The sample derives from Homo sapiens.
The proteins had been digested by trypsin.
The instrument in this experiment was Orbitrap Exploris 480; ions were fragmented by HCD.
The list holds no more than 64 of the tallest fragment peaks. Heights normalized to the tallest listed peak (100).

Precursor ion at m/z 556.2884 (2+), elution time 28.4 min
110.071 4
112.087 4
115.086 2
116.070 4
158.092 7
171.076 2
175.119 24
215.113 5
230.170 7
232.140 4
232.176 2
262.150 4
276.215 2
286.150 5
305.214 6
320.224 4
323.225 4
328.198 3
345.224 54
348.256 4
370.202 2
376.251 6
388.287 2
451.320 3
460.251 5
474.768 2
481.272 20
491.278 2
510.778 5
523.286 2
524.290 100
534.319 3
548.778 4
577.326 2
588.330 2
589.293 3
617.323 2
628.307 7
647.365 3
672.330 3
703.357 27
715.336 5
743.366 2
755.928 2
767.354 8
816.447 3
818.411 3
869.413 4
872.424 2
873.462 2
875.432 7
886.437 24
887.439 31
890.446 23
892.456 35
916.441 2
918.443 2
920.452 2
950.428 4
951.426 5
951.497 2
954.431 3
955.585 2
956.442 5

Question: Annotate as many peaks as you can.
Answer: 175.119 = y1 | 232.140 = y2 | 345.224 = y3 | 460.251 = y4 | 589.293 = y5 | 376.251 = b1 | 523.286 = b2 | 767.354 = b4 | 158.092 = y1-17 | 215.113 = y2-17 | 328.198 = y3-17 | 672.330 = y6-64 | 588.330 = b3-64 | 703.357 = b4-64 | 873.462 = b6-64 | 348.256 = a1 | 524.290 = precursor-64^2 | 112.087 = imm R-17 | 305.214 = tag ion

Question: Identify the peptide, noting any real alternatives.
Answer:
#1 (+304.21)-AM(+15.99)EDLGR (very high)

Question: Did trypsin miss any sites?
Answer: No missed cleavages.

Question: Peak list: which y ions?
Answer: y1, y2, y3, y4 and y5.